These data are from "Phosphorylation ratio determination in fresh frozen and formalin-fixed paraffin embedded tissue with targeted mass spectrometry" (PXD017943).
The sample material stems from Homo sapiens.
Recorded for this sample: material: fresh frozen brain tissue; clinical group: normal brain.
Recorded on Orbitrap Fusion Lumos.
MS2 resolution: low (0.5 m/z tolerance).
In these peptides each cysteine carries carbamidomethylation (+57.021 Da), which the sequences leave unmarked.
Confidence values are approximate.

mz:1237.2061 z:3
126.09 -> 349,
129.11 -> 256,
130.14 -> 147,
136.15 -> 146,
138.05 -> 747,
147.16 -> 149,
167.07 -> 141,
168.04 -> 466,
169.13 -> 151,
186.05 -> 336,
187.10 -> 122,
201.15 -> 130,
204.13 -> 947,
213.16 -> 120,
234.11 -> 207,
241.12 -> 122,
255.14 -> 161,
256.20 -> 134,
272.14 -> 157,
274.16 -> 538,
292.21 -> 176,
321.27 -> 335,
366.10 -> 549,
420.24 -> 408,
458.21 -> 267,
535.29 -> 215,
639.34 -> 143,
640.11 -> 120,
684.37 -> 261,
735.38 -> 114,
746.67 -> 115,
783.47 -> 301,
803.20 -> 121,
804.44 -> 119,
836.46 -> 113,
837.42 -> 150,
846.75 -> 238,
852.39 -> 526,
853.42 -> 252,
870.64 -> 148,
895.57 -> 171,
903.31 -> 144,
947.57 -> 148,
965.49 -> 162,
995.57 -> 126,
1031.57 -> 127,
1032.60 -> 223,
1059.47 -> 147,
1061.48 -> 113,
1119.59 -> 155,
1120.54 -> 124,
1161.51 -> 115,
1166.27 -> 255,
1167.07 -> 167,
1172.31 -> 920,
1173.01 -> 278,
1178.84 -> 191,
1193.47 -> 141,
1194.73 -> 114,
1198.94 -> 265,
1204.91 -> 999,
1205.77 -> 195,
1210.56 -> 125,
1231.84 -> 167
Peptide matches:
1. DRWPEVS[+79.9663]PEDTQSLSLSEES[+79.9663]PSKETSLDVSSK	possible, 40%
2. DRWPEVSPEDT[+79.9663]QSLSLSEES[+79.9663]PSKETSLDVSSK	unlikely, 10%
3. DRWPEVS[+79.9663]PEDTQSLSLS[+79.9663]EESPSKETSLDVSSK	unlikely, 10%
4. DRWPEVSPEDTQS[+79.9663]LSLSEES[+79.9663]PSKETSLDVSSK	unlikely, 5%
Measured neutral mass: 3708.596 Da
Peak annotations (best match):
126.09 -> 349 ?,
129.11 -> 256 y1-H2O,
130.14 -> 147 ?,
136.15 -> 146 ?,
138.05 -> 747 ?,
147.16 -> 149 y1,
167.07 -> 141 ?,
168.04 -> 466 ?,
169.13 -> 151 ?,
186.05 -> 336 ?,
187.10 -> 122 ?,
201.15 -> 130 ?,
204.13 -> 947 ?,
213.16 -> 120 ?,
234.11 -> 207 y2,
241.12 -> 122 ?,
255.14 -> 161 b2-NH3,
256.20 -> 134 ?,
272.14 -> 157 b2,
274.16 -> 538 ?,
292.21 -> 176 ?,
321.27 -> 335 y3,
366.10 -> 549 ?,
420.24 -> 408 y4,
458.21 -> 267 b3,
535.29 -> 215 y5,
639.34 -> 143 y12²⁺,
640.11 -> 120 ?,
684.37 -> 261 b5,
735.38 -> 114 y7,
746.67 -> 115 ?,
783.47 -> 301 b6,
803.20 -> 121 ?,
804.44 -> 119 ?,
836.46 -> 113 y8,
837.42 -> 150 ?,
846.75 -> 238 ?,
852.39 -> 526 b7-H3PO4,
853.42 -> 252 b7-H3PO4 13C,
870.64 -> 148 ?,
895.57 -> 171 y16²⁺,
903.31 -> 144 ?,
947.57 -> 148 ?,
965.49 -> 162 y9,
995.57 -> 126 y18²⁺ or b17-H2O²⁺,
1031.57 -> 127 ?,
1032.60 -> 223 ?,
1059.47 -> 147 ?,
1061.48 -> 113 ?,
1119.59 -> 155 ?,
1120.54 -> 124 ?,
1161.51 -> 115 ?,
1166.27 -> 255 ?,
1167.07 -> 167 ?,
1172.31 -> 920 ?,
1173.01 -> 278 ?,
1178.84 -> 191 ?,
1193.47 -> 141 ?,
1194.73 -> 114 ?,
1198.94 -> 265 ?,
1204.91 -> 999 prec-H3PO4³⁺,
1205.77 -> 195 ?,
1210.56 -> 125 y22²⁺,
1231.84 -> 167 ?